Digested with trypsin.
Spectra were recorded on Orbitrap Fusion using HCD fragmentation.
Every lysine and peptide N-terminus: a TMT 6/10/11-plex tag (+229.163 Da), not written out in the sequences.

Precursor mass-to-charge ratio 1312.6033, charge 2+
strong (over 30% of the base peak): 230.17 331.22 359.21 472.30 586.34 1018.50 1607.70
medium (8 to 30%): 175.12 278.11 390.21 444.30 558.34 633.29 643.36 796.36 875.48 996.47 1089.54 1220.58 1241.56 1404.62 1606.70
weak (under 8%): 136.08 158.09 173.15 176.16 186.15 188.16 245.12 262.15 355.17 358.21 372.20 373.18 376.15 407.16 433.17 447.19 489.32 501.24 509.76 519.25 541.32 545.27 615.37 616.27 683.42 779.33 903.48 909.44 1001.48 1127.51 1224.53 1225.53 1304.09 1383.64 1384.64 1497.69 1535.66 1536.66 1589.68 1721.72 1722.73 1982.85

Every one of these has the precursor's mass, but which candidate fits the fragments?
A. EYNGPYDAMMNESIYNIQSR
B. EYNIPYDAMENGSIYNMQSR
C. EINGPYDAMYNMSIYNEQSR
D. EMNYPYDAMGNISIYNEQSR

C, which is EINGPYDAMYNMSIYNEQSR.

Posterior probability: 99%
Peak identities: imm. Y 136.08; y1-NH3 158.09; y1 175.12; tag ion 230.17; y2-NH3 245.12; y2 262.15; internal YN 278.11; a1 331.22; b1 359.21; y3-H2O 372.20; y3-NH3 373.18; internal PYD 376.15; y3 390.21; internal YNE 407.16; internal GPYD 433.17; a2 444.30; internal PYDA 447.19; b2 472.30; y4-H2O 501.24; y4 519.25; a3 558.34; b3 586.34; a4 615.37; y5-NH3 616.27; y5 633.29; b4 643.36; y6-NH3 779.33; y6 796.36; a6 875.48; b6 903.48; y7 909.44; y8 996.47; b7-NH3 1001.48; b7 1018.50; b8 1089.54; y9 1127.51; b9 1220.58; y10-NH3 1224.53; y10-NH3 13C 1225.53; y10 1241.56; p-NH3++ 1304.09; b10 1383.64; b10 13C 1384.64; y11 1404.62; b11 1497.69; y12 1535.66; y12 13C 1536.66; y13-NH3 1589.68; y13 1606.70; y13 13C 1607.70; y14 1721.72; y14 13C 1722.73